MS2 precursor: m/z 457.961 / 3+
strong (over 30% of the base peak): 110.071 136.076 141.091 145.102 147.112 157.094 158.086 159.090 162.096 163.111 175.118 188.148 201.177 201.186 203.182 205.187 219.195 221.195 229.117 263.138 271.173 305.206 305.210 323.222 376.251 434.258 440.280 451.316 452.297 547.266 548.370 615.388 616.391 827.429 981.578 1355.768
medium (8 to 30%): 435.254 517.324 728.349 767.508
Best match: (itraq8)-RGSPLLIGVR
Confidence: weak
Neutral mass: 1370.861 Da
Fragment ions:
305.210,tag ion
175.118,y1+
767.508,y7+

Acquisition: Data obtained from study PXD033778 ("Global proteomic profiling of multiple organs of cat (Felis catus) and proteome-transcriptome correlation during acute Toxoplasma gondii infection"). This sample is of Felis catus origin. Protease: trypsin. What were the spectra measured on? TripleTOF 5600.